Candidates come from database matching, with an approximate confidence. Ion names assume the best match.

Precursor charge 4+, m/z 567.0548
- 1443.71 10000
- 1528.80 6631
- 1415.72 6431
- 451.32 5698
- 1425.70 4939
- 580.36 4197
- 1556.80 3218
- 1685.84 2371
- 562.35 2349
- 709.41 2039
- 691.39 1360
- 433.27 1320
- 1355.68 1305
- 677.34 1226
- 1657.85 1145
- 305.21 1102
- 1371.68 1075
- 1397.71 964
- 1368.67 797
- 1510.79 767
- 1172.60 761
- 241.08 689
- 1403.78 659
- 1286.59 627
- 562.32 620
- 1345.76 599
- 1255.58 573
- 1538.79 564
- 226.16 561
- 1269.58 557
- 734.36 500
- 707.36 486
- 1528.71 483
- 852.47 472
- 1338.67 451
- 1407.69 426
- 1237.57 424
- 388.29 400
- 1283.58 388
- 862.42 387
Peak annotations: 451.32 (y1 +K[TMTpro]), 226.16 (y1++), 580.36 (y2 +E), 709.41 (y3 +E), 1403.78 (y10), 433.27 (b1 +[TMTpro]-Q), 562.32 (b2 +E), 677.34 (b3 +D), 734.36 (b4 +G), 862.42 (b5 +Q), 1172.60 (b8 +GPR), 1443.71 (b11 +PSS), 1556.80 (b12 +I), 1685.84 (b13 +E), 562.35 (y2-H2O), 691.39 (y3-H2O), 1338.67 (b10-H2O), 1425.70 (b11-H2O), 1538.79 (b12-H2O), 1415.72 (a11), 1528.80 (a12), 1657.85 (a13), 305.21 (cleaved tag)
Assignment: [TMTpro]-QEDGQGPRPSSIEEK[TMTpro] (0.99)
Modified residues: a TMTpro tag on the N-terminus and a TMTpro tag on K15
Formula: C83[13C]14H159N23[15N]4O34
Precursor mass error: +0.3 ppm
Backbone bonds with an ion: 10 of 14
From protein: Caskin-1 (Caskin1, Q8VHK2)
Precursor neutral mass: 2264.190 Da
Order not fixed by the main ion series: G6-R8, P9-S11

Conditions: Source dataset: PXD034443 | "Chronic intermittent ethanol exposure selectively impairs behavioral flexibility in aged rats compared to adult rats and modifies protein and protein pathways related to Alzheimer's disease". Source species: Rattus norvegicus. Enzyme used for proteolysis: trypsin. Source instrument: Q Exactive HF.